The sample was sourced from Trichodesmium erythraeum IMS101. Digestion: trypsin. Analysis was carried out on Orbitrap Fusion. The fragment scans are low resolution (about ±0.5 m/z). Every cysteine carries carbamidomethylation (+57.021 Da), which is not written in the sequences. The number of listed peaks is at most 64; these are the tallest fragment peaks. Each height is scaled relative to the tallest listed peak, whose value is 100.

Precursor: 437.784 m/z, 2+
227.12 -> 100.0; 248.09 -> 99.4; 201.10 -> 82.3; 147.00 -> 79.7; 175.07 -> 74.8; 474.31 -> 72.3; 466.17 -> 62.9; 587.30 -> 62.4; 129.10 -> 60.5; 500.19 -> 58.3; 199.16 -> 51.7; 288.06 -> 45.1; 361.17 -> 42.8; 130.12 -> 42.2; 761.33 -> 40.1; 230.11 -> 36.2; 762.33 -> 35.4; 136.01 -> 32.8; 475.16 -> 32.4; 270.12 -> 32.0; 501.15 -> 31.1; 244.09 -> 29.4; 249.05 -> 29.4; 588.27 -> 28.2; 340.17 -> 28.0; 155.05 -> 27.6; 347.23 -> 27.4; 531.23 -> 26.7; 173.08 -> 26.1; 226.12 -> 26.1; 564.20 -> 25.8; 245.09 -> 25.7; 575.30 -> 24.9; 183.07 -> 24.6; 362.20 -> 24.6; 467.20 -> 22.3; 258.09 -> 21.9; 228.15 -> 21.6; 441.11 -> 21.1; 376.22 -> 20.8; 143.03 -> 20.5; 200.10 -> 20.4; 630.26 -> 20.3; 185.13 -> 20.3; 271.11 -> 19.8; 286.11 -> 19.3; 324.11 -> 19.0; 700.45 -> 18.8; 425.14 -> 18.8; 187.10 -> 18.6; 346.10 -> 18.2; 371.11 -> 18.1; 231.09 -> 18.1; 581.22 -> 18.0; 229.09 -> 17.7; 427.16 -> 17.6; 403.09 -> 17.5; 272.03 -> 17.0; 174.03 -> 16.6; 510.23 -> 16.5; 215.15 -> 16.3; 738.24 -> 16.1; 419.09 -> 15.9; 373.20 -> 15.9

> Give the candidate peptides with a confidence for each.
SSIILITK [99%]

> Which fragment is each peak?
y2: 248.09
y1 or a2: 147.00
b2: 175.07
y4: 474.31
y5: 587.30
y1-H2O: 129.10
b3: 288.06
y3: 361.17
b3-H2O: 270.12
y5 13C: 588.27
y6: 700.45

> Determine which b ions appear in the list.
b2 and b3.

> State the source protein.
KpsF/GutQ family protein (Tery_3105, Q10ZT6), residues 119 to 126.